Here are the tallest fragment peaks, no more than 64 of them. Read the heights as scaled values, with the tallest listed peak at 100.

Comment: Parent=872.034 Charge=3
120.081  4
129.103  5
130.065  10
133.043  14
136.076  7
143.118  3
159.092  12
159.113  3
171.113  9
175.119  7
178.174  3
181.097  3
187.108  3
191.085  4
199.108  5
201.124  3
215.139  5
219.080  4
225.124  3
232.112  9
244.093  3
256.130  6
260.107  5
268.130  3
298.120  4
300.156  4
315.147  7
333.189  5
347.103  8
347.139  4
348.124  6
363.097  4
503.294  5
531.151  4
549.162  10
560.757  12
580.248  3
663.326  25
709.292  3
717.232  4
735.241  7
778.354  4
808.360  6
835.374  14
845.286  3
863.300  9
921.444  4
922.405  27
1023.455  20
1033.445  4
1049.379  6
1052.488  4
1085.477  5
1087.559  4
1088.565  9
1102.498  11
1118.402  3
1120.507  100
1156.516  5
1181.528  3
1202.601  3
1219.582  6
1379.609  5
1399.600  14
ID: SDC[Carbamidomethyl]GEWQWSVC[Carbamidomethyl]VPTSGDC[Carbamidomethyl]GLGTR (0.99)
Mods: carbamidomethylation on C3, carbamidomethylation on C11 and carbamidomethylation on C18
Matched intensity: 73%
Bonds covered: 16 of 22
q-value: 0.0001
Residues the ladder does not order: S1-C3, G4-E5, S9-V10, G19-L20, G21-T22
Marked peaks: 175.119 y1, 333.189 y3, 503.294 y5, 663.326 y6, 778.354 y7, 835.374 y8, 922.405 y9, 1023.455 y10, 1120.507 y11, 560.757 y11^2, 1219.582 y12, 1379.609 y13, 363.097 b3, 549.162 b5, 735.241 b6, 863.300 b7, 1049.379 b8, 1102.498 y11-H2O, 531.151 b5-H2O, 717.232 b6-H2O, 845.286 b7-H2O, 1118.402 b9-H2O, 143.118 int GL-CO, 159.113 int SV-CO, 171.113 int GL, 181.097 int PT-H2O, 187.108 int SV, 199.108 int PT, 232.112 int VC[Carbamidomethyl]-CO, 260.107 int VC[Carbamidomethyl], 315.147 int WQ, 347.103 int C[Carbamidomethyl]GE, 347.139 int SVC[Carbamidomethyl], 133.043 immonium C(cam), 159.092 immonium W
Probable second peptide in the scan: SMEMLVEHQAQDILT/2 at m/z 872.92, with 219.080 b2, 348.124 b3, 1085.477 b9, 1156.516 b10, 1399.600 b12

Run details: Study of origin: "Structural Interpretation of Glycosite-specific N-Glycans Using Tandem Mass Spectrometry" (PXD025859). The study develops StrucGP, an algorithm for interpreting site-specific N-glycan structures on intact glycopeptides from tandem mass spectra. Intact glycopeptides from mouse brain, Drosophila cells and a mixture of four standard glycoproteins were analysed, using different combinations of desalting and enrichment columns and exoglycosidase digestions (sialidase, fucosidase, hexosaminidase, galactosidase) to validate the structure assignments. Sample details: organism: Mus musculus; material: brain; treatment: hexosaminidase. Protease used: trypsin. MS/MS on Orbitrap Fusion Lumos, fragmentation by HCD.